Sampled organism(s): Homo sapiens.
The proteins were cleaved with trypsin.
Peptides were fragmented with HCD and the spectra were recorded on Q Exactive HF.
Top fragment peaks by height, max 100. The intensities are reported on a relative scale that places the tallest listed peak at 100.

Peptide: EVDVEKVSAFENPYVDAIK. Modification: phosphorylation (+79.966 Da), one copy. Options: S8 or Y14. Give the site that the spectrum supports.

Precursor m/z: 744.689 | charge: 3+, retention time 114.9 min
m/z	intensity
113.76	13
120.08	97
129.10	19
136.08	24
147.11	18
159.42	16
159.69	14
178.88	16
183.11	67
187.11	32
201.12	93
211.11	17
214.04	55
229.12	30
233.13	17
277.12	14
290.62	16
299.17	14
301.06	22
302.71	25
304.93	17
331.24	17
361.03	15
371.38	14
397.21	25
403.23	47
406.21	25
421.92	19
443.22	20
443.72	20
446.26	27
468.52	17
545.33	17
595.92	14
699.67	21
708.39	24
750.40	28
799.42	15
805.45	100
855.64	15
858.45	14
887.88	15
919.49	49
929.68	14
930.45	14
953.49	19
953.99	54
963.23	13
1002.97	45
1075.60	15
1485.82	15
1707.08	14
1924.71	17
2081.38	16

The site is S8: EVDVEKVS(ph)AFENPYVDAIK. Looking at y7^2 at 403.23, y7 at 805.45 and y8 at 919.49, the match is with S8, not with Y14.

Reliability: 0.99
Fragment matches:
| m/z | ion |
|---|---|
| 120.08 | immonium F |
| 129.10 | y1-H2O |
| 136.08 | immonium Y |
| 147.11 | y1 |
| 201.12 | a2 |
| 211.11 | b2-H2O |
| 229.12 | b2 |
| 277.12 | FE internal |
| 331.24 | y3 |
| 403.23 | y7^2 |
| 446.26 | y4 |
| 545.33 | y5 |
| 708.39 | y6 |
| 799.42 | b7 |
| 805.45 | y7 |
| 919.49 | y8 |
| 953.49 | y17-H3PO4^2 |